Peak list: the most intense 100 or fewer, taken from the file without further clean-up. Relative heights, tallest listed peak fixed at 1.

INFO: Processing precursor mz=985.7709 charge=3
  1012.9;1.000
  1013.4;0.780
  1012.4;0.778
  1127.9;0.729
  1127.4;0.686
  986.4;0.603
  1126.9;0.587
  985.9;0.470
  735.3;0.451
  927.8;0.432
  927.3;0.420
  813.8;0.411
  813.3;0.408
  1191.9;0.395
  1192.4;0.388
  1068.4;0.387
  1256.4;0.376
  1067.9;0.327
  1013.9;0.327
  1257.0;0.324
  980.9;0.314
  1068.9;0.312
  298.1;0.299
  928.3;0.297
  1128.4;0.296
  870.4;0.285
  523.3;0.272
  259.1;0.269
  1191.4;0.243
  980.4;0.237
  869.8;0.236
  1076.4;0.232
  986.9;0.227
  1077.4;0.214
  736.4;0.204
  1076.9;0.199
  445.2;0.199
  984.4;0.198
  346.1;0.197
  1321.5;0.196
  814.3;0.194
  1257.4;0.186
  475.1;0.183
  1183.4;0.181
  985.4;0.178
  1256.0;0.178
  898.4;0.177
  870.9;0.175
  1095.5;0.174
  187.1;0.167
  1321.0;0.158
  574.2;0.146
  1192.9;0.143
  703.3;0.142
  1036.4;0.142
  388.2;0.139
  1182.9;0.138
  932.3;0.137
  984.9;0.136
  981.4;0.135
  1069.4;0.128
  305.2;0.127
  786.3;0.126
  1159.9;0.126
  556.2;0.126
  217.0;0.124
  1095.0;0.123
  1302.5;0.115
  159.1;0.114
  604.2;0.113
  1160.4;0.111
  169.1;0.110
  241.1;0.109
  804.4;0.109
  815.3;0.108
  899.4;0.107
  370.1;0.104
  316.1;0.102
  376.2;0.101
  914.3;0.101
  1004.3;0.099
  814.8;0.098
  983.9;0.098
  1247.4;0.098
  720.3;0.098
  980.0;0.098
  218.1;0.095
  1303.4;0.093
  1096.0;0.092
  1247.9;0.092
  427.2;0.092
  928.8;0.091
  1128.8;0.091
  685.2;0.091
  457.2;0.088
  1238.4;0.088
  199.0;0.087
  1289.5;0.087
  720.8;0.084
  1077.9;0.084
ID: VSEEEETQGLDIGEHGM[Oxidation]EAYPDFASAK (prob. 0.99)
Explained intensity: 34%
Bond coverage: 17 of 26
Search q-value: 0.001
Measured neutral mass: 2954.291 Da
Stretches of unproven order: V1-S2, G9-L10, G13-E14, G16-A19, P21-D22, S25-K27
Matched peaks:
- y19++, 1012.9
- y21++, 1127.4
- y7+, 735.3
- y17++, 927.8
- y15++, 813.8
- y22++, 1191.9
- y23++, 1256.4
- b3-H2O+, 298.1
- y5+, 523.3
- y16++, 869.8
- y20++, 1076.4
- y7+ isotope, 736.4
- b4+, 445.2
- y8+, 898.4
- b2+, 187.1
- b5+, 574.2
- b6+, 703.3
- b8+, 932.3
- y3+, 305.2
- b7-H2O+, 786.3
- b5-H2O+, 556.2
- y12+, 1302.5
- a2+, 159.1
- b2-H2O+, 169.1
- b7+, 804.4
- y8+ isotope, 899.4
- b3+, 316.1
- y4+, 376.2
- b8-H2O+, 914.3
- y13++, 720.3
- precursor-H2O+++, 980.0
- y12+ isotope, 1303.4
- b4-H2O+, 427.2
- b6-H2O+ or b13-H2O++, 685.2

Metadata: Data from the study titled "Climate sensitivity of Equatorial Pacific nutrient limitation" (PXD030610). The sample: organism: marine plankton community; material: filtered near-surface seawater particles. Protease: trypsin. Data acquired on Orbitrap Fusion. MS2 resolution: low (0.5 m/z tolerance).